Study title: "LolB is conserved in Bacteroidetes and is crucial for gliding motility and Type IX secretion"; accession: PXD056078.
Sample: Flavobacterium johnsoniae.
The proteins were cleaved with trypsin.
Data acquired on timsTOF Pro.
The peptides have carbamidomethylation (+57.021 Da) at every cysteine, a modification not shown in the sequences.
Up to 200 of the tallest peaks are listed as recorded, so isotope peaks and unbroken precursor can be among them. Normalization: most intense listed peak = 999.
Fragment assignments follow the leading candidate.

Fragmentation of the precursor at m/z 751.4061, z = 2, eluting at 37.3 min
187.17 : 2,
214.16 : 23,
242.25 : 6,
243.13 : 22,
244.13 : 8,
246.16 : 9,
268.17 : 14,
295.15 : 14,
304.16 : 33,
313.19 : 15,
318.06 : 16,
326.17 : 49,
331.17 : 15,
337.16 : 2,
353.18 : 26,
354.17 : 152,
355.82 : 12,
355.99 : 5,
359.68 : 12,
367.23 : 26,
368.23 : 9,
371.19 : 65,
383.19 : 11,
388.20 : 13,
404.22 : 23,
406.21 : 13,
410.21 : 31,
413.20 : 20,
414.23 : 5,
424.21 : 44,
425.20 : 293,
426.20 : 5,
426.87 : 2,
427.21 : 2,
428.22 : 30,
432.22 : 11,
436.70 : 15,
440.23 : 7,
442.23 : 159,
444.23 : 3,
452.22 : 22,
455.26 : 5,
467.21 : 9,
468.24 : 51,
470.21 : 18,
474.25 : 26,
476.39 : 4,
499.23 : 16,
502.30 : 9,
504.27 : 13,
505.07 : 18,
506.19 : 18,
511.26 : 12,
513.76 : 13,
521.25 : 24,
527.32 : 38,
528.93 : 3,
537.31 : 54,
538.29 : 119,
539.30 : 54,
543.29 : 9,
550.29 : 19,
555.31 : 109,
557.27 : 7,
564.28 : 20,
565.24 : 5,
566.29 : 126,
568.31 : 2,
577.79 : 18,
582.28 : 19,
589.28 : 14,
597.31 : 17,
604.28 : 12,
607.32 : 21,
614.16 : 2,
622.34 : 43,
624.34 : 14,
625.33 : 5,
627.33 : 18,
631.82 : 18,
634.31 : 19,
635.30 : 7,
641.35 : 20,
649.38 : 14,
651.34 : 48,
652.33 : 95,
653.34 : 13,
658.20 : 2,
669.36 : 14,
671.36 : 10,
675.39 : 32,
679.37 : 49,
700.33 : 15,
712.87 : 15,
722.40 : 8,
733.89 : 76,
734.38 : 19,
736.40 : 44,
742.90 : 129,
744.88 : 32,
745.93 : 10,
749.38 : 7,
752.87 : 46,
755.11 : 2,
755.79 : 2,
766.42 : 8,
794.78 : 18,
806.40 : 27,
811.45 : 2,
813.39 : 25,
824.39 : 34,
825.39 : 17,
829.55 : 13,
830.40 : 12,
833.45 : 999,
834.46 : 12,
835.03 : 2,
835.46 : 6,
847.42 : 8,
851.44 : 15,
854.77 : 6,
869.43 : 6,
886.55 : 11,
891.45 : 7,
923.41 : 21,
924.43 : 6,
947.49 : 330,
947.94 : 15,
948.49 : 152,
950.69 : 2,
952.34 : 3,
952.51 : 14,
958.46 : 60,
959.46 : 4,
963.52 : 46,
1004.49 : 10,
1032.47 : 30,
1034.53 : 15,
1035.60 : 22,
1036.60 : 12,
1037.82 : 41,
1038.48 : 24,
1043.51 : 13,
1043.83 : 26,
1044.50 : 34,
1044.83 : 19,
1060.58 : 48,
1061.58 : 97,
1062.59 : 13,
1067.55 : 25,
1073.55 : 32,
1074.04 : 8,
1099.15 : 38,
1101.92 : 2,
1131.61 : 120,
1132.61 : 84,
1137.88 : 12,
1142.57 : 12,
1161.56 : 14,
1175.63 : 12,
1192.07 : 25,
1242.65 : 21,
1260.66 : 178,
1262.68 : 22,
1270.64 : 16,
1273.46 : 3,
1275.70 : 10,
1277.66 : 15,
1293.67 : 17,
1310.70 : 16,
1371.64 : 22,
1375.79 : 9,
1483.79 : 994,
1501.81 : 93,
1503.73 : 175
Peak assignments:
214.16,a(2)
243.13,int(IE)
244.13,int(IE) 13C
268.17,int(PGI)
304.16,y(2)
353.18,b(3)-H2O
354.17,b(3)-NH3
371.19,b(3)
424.21,b(4)-H2O
425.20,b(4)-NH3
426.20,b(4)-NH3 13C
427.21,b(4)-NH3 13C2
442.23,b(4)
474.25,y(8)++
527.32,a(5)
537.31,b(5)-H2O
538.29,b(5)-NH3
539.30,b(5)-NH3 13C
555.31,b(5)
566.29,y(4)
651.34,b(6)-H2O
652.33,b(6)-NH3
669.36,b(6)
679.37,y(5)
736.40,y(6)
742.90,parent-NH3++
749.38,b(7)-NH3
766.42,b(7)
806.40,b(8)-NH3
833.45,y(7)
834.46,y(7) 13C
835.46,y(7) 13C2
947.49,y(8)
948.49,y(8) 13C
1035.60,b(10)
1036.60,b(10) 13C
1060.58,y(9)
1131.61,y(10)
1132.61,y(10) 13C
1242.65,y(11)-H2O
1260.66,y(11)
1501.81,parent
Possible identities: {"QIEAINPGIVYER": "99%"}
PTMs: none
Chemical formula: C67H108N18O21
Precursor mass error: +2.7 ppm
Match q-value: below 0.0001
From protein: DUF4272 domain-containing protein (Fjoh_4073, A5FCI8)
Residues: 369-381
Precursor neutral mass: 1500.798 Da
Residues the ladder does not order: Q1-I2, E12-R13